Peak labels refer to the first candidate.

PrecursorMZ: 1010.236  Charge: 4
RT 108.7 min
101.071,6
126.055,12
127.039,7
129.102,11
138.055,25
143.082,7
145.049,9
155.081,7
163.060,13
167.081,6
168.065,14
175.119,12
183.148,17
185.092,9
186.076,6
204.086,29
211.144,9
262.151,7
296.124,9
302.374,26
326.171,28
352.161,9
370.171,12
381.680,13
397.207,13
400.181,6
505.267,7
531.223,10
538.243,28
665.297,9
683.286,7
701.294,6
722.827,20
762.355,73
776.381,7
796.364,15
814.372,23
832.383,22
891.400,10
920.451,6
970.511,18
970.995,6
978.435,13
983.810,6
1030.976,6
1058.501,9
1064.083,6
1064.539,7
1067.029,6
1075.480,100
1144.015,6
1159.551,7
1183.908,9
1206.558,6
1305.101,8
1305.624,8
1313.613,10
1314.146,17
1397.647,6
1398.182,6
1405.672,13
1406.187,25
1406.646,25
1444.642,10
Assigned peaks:
immonium Q 101.071
b2 143.082
internal-PG 155.081
internal-PS-H2O 167.081
y1 175.119
internal-LP-CO 183.148
internal-PS 185.092
internal-LP 211.144
y2 262.151
internal-PID 326.171
internal-PGSQ 370.171
y7++ 381.680
internal-PIDA 397.207
b4 400.181
y5 505.267
b5 531.223
y10++ 538.243
y6 665.297
b7-H2O 701.294
y14++ 722.827
y7 762.355
b8-H2O 814.372
b8 832.383
y8 891.400
y9 978.435
y10 1075.480
y21++ 1144.015
y24-NH3++ 1305.101
y24-NH3++ isotope 1305.624
y24++ 1313.613
y26++ 1405.672
y26++ isotope 1406.187
y14 1444.642
ID: AAEQMSTLPIDAPSPLENLEQKETPGSQPSEPC(cam)SGVSR
How sure: probable
Close rivals: none close
Modified residues: carbamidomethylation on C33
Calculated monoisotopic mass: 4036.8994 Da
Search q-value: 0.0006
Protein match: Microtubule-associated protein 4 (Map4, P27546)
Measured neutral mass: 4036.915 Da

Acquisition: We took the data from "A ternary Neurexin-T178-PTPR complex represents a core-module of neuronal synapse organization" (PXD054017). Species in the dataset: Mus musculus and Rattus norvegicus. Recorded for this sample: material: brain membrane fraction; treatment: none (input membranes); method: Q Exactive HF-X, HCD top25. Peptides were produced with trypsin as the protease. The method of fragmentation was HCD.